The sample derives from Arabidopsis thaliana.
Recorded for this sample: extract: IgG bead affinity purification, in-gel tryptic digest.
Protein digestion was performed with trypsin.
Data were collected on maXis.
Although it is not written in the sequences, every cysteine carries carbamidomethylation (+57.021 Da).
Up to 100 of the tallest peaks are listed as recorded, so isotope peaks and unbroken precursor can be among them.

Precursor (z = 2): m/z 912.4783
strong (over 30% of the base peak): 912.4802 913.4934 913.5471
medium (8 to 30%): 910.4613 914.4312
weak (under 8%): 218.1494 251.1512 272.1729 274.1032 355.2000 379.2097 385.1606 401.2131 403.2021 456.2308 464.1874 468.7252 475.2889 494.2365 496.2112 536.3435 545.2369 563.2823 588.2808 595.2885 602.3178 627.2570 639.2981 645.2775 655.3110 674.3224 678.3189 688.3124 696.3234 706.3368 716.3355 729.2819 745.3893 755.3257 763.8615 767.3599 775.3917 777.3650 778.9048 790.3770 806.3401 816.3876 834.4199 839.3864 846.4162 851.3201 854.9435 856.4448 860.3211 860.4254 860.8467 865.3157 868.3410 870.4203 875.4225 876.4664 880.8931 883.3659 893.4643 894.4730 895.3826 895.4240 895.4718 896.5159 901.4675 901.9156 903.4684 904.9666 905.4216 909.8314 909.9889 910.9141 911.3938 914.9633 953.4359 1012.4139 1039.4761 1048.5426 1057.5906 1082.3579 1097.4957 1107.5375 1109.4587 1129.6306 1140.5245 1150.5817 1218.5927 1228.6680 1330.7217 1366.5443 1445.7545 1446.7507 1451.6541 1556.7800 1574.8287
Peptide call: IHQDTTAADLEAGALGLK
How sure: good, 90%
Also possible: none found
Molecular formula: C78H130N22O28; Error: -0.2 ppm; Cleavages seen: 7 of 17; Precursor neutral mass: 1822.942 Da; Order taken from the database: I1-H2, A8-D9, L10-K18
Ions assigned:
251.1512  b2
379.2097  b3
494.2365  b4
595.2885  b5
678.3189  b6-H2O
696.3234  b6
767.3599  b7
778.9048  y16-NH3++
903.4684  parent-H2O++
912.4802  parent++
953.4359  b9
1057.5906  y11
1330.7217  y14
1445.7545  y15
1446.7507  y15 13C
1556.7800  y16-NH3